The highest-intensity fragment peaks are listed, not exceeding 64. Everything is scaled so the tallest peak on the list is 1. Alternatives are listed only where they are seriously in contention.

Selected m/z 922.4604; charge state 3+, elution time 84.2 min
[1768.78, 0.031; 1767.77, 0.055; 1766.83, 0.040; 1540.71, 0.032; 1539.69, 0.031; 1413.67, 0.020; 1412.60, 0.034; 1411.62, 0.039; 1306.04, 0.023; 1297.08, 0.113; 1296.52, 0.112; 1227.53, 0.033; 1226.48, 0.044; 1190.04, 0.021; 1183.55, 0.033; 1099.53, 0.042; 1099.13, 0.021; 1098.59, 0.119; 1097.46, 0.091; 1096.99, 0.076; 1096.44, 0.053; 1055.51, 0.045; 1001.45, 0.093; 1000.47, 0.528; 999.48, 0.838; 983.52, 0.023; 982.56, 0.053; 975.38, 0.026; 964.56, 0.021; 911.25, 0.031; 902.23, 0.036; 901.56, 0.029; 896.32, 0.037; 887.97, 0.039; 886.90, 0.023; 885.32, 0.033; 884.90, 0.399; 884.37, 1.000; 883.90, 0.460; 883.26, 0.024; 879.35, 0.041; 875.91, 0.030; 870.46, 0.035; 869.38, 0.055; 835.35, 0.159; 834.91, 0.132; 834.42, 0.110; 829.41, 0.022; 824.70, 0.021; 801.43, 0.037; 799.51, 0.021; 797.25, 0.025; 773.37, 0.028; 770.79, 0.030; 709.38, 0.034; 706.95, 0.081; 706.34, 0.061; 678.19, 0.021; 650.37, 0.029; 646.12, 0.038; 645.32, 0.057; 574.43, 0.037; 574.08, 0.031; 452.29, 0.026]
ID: [+304.2071]-FSVAC[+57.0215]WQDLQQVPEQAGENVR, 0.99
Elemental formula: C114[13C]7H186N32[15N]2O38S; Explained intensity: 48%; Backbone bonds with an ion: 13 of 20; Protein: Uncharacterized protein (KY5_2432, A0A291Q6N6); Position in protein: 296-316; Neutral mass: 2764.359 Da; Residues whose order the peaks leave open: S2-A4, D8-L9, P13-E14, G17-V20
Fragment assignments: {"b1": 452.29, "y5": 574.43, "y6": 645.32, "b4": 709.38, "y7": 773.37, "b11(2+)": 834.91, "b5": 869.38, "b5 isotope": 870.46, "b12(2+)": 883.90, "y9": 999.48, "y9 isotope": 1000.47, "b6": 1055.51, "b16(2+)": 1096.44, "y10": 1098.59, "b7": 1183.55, "y11": 1226.48, "y11 isotope": 1227.53, "b20(2+)": 1296.52, "b9": 1411.62, "b9 isotope": 1412.60, "b10": 1539.69, "b10 isotope": 1540.71, "b12": 1766.83}

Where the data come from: Biological source: Streptomyces formicae. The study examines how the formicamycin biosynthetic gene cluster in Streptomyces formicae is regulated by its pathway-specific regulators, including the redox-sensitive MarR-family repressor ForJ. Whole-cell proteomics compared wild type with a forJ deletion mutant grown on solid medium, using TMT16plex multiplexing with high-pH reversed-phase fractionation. Recorded for this sample: material: whole-cell biomass; medium: SFM agar; time: 5 days growth. Proteins were subjected to digestion with trypsin. Acquired on Orbitrap Eclipse with CID. MS2 resolution: low (0.5 m/z tolerance).